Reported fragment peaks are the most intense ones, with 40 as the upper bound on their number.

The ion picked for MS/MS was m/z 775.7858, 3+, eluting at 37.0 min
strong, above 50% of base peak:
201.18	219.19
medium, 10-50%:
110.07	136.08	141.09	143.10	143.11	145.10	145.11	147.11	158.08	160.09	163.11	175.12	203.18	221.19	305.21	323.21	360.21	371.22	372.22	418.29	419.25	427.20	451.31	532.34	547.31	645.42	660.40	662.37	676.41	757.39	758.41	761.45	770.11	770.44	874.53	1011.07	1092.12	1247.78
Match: (+304.21)-NQLTTEGVYTIRPPK(+304.21), probability 0.90
Molecular formula: C90[13C]14H173N27[15N]2O30 | Theoretical neutral mass: 2324.3314 Da | Precursor error: +1.8 ppm | Intensity explained: 24% | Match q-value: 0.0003 | Taxon: Penaeus vannamei | Observed mass: 2324.336 Da | Residues the ladder does not order: T5-R12
Assigned peaks: 451.31 (y1) | 305.21 (cleaved tag) | 645.42 (y3) | 761.45 (b4) | 419.25 (b1) | 136.08 (immonium Y) | 323.21 (y3++) | 547.31 (b2) | 770.11 (p-NH3+++) | 660.40 (b3)

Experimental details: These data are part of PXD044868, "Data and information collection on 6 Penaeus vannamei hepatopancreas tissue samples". Sample: Penaeus vannamei. The sample: material: hepatopancreas; treatment: white spot syndrome virus infection; time: 12 h post infection. Proteins were digested with trypsin. Source instrument: Q Exactive HF.